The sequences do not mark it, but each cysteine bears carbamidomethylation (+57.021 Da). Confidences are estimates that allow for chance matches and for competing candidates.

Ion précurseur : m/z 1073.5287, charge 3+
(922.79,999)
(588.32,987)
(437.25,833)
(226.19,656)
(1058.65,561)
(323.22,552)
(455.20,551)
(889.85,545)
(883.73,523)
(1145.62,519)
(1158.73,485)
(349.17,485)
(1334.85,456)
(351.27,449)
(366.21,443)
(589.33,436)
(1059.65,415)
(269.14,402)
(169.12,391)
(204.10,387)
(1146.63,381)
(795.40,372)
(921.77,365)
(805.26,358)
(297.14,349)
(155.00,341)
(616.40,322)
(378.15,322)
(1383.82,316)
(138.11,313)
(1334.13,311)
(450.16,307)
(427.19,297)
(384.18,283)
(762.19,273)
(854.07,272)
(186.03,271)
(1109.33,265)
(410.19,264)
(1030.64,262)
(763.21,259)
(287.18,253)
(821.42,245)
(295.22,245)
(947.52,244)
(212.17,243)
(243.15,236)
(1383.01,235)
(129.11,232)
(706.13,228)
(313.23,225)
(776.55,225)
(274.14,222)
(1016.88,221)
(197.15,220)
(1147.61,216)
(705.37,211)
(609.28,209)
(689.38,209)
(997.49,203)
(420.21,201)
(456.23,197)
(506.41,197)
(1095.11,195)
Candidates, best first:
1. ASAGPAPGPVVTAEGLHPSLPS(+79.97)PTGNSTPLGSSK	strong
2. ASAGPAPGPVVTAEGLHPSLPSPT(+79.97)GNSTPLGSSK	very weak
Modifications: phosphorylation on S22
Formula: C136H221N38O50P
Precursor error: -0.4 ppm
Matched intensity: 45%
Bond coverage: 16 of 33
From protein: TBC1 domain family member 10B (TBC1D10B, Q4KMP7)
Position in protein: 686-719
Neutral mass: 3217.564 Da
Order not shown by the fragments: A1-A3, P9-L16, P18-S19, P21-S22, P23-T24, G25-N26, P29-L30, G31-K34
Matched peaks, taking the likeliest candidate: 129.11 is y(1)-H2O+, 212.17 is b(3)-H2O+, 269.14 is b(4)-H2O+, 287.18 is b(4)+, 366.21 is b(5)-H2O+, 378.15 is y(4)+, 384.18 is b(5)+, 427.19 is a(6)+, 455.20 is b(6)+, 456.23 is b(6)+ iso1, 588.32 is y(6)+, 589.33 is y(6)+ iso1, 609.28 is b(8)+, 689.38 is y(7)+, 705.37 is y(14)++, 706.13 is b(9)+ or y(22)-H3PO4+++, 762.19 is y(15)++, 776.55 is y(8)+, 854.07 is y(17)++, 922.79 is y(18)++, 947.52 is y(10)+, 997.49 is y(31)+++, 1030.64 is y(11)-H2O+, 1058.65 is y(22)-H3PO4++ or b(13)-H2O+, 1109.33 is y(23)-H3PO4++, 1145.62 is y(12)+, 1146.63 is y(12)+ iso1, 1334.13 is y(27)++, 1383.01 is y(28)++

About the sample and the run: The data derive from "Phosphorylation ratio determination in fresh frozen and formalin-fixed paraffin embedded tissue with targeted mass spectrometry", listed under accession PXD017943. Sample origin: Homo sapiens. Conditions of this sample: material: fresh frozen brain tissue; clinical group: normal brain. The peptides were measured on Orbitrap Fusion Lumos. Expect fragment mass errors of up to 0.5 m/z.